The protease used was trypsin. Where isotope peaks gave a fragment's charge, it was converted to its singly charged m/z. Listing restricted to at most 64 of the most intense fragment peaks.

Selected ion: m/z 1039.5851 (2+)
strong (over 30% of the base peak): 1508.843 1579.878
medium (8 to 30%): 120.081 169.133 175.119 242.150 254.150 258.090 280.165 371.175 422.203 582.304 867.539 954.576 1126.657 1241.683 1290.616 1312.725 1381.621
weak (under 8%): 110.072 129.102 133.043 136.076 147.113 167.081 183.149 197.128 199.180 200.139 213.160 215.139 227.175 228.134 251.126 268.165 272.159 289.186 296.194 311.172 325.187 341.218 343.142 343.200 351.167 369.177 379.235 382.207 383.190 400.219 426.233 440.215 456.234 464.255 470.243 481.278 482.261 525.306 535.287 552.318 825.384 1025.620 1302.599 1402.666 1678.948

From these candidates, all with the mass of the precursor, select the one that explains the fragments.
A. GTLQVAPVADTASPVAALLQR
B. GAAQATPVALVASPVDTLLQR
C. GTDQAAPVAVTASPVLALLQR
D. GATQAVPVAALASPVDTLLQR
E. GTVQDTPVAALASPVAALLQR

The answer is A.

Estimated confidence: secure
Peak labels: 169.133: PV-CO internal, 175.119: y1, 197.128: PV internal, 199.180: LL-CO internal, 200.139: QV-CO internal, 215.139: TL internal, 227.175: LL internal, 228.134: QV internal, 242.150: LQ internal, 254.150: b3-H2O, 268.165: VAP internal, 272.159: b3, 325.187: TLQ-H2O internal, 341.218: LQV internal, 343.200: TLQ internal, 382.207: b4-H2O, 383.190: b4-NH3, 400.219: b4, 481.278: b5-H2O, 482.261: b5-NH3, 552.318: b6-H2O, 867.539: y8, 954.576: y9, 1126.657: y11, 1241.683: y12, 1312.725: y13, 1508.843: y15, 1579.878: y16, 1678.948: y17